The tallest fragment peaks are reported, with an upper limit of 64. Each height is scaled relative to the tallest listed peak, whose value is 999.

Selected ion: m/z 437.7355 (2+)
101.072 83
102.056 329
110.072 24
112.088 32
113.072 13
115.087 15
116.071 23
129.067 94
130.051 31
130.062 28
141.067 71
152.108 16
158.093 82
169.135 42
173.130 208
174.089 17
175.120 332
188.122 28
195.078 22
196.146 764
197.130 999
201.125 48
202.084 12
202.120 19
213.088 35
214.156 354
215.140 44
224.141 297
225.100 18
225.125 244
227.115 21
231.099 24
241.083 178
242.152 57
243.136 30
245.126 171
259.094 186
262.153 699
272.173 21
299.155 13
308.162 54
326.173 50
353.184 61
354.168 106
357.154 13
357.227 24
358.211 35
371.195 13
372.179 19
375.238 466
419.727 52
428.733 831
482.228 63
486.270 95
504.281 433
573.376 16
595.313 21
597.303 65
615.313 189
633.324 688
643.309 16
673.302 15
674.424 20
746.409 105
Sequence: QLEEISR
Estimated confidence: almost certain, 99%
Runners-up: nothing close
Modified residues: none; Monoisotopic mass: 873.4556 Da; Precursor mass error: +1.0 ppm; Cleavages seen: 6 of 6; Source protein: Alpha-2-HS-glycoprotein (AHSG, P02765); Location: 181-187; Organism: Homo sapiens; Observed mass: 873.456 Da; Termini: one end was not made by the enzyme; Residues the ladder does not order: none
Peak identities:
* 101.072 = a1
* 102.056 = immonium E
* 112.088 = immonium R-17
* 158.093 = y1-17
* 173.130 = internal IS-28
* 175.120 = y1
* 201.125 = internal IS
* 214.156 = a2
* 215.140 = internal LE-28
* 224.141 = b2-18
* 225.125 = b2-17
* 231.099 = internal EE-28
* 241.083 = internal EE-18
* 242.152 = b2
* 243.136 = internal LE
* 245.126 = y2-17
* 259.094 = internal EE
* 262.153 = y2
* 308.162 = y5-18(2+)
* 353.184 = b3-18
* 354.168 = b3-17
* 357.227 = y3-18
* 358.211 = y3-17
* 371.195 = b3
* 372.179 = internal LEE
* 375.238 = y3
* 428.733 = p-18(2+)
* 482.228 = b4-18
* 486.270 = y4-18
* 504.281 = y4
* 595.313 = b5-18
* 615.313 = y5-18
* 633.324 = y5
* 746.409 = y6

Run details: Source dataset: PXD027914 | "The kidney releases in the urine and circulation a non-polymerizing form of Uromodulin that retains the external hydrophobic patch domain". Derived from Homo sapiens. Recorded for this sample: method: Orbitrap Fusion Lumos, chymotrypsin digest, EThcD. The protein sample was treated with chymotrypsin for digestion. Ion dissociation was performed by HCD.